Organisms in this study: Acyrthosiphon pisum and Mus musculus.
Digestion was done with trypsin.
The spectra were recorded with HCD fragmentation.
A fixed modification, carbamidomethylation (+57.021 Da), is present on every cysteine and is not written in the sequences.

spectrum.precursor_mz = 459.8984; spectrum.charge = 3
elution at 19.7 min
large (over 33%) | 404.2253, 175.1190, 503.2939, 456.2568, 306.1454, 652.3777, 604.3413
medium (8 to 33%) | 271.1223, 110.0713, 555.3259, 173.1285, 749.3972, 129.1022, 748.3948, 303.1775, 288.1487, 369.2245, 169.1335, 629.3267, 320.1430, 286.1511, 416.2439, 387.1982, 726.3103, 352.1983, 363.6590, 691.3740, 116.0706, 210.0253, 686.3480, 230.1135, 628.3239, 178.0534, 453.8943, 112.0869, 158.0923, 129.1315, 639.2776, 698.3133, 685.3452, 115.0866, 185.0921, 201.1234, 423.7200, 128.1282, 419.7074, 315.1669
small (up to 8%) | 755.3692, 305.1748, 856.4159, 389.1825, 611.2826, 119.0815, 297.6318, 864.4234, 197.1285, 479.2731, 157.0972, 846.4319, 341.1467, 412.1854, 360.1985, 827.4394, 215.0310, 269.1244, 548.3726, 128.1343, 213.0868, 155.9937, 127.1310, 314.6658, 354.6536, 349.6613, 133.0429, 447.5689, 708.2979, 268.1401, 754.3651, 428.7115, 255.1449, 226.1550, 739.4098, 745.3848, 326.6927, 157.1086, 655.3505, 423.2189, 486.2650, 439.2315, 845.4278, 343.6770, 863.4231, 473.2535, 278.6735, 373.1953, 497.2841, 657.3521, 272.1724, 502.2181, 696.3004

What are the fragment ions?
y1 +R	175.12
y2 +P	272.17
y3 +P	369.22
y4 +S	456.26
y5 +V	555.33
y6 +P	652.38
y6^2	326.69
y7 +S	739.41
b4	502.22
b5 +H	639.28
b5^2	320.14
b6 +S	726.31
b6^2	363.66
b7^2 +P	412.19
y1-H2O	157.11
y1-NH3	158.09
y2-NH3	255.14
y3-NH3	352.20
y4-NH3	439.23
b6-H2O	708.30
b6-H2O^2	354.65
a1	133.04
a5	611.28
a6	698.31
p-H2O^3	453.89
imm H	110.07
imm R-NH3	112.09

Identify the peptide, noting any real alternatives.
CQRGHSPVSPPR
Match probability: 99%
Other candidates: none close
Likely interfering peptide: MRKPDGSTVTQR [z=3] - b2 288.15, y2 303.18, y3 404.23, b3 416.24, y4 503.29, y5 604.34, b5 628.32, b6 685.35, y6 691.37, y7 748.39, y8 863.42